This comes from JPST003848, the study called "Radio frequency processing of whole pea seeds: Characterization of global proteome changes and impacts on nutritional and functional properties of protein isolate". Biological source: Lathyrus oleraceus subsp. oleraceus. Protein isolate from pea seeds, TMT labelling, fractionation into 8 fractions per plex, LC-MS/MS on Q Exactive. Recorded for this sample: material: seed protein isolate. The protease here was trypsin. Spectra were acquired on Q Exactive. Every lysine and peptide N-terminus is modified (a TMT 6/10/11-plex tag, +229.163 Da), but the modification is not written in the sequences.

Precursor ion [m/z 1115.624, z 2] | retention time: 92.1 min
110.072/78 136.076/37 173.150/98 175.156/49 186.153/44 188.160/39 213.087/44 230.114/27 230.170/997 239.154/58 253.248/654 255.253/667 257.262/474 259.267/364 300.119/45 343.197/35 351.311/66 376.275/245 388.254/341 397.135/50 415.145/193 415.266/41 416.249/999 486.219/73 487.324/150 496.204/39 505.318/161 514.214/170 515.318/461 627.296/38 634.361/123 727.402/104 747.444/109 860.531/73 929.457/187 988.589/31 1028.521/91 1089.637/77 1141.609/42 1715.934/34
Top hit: WVPDSDVITQILEEK
Confidence: 99%
Explained intensity: 63%
Cleavages seen: 12 of 14
Neutral mass: 2229.233 Da
Stretches of unproven order: P3-D4, S5-D6
Fragment ions: b1 at 416.249, cleaved tag at 230.170, b2 at 515.318, a1 at 388.254, y1 at 376.275, int PDSD at 415.145, b6 at 929.457, int PDSDV at 514.214, y2 at 505.318, a2 at 487.324, y3 at 634.361, y4 at 747.444, b4 at 727.402, b7 at 1028.521, y7 at 1089.637, y5 at 860.531, int PDS at 300.119, int PD at 213.087, b8 at 1141.609, int PDSDVI at 627.296, int ITQ at 343.197, y13 at 1715.934, y6 at 988.589, int TQ at 230.114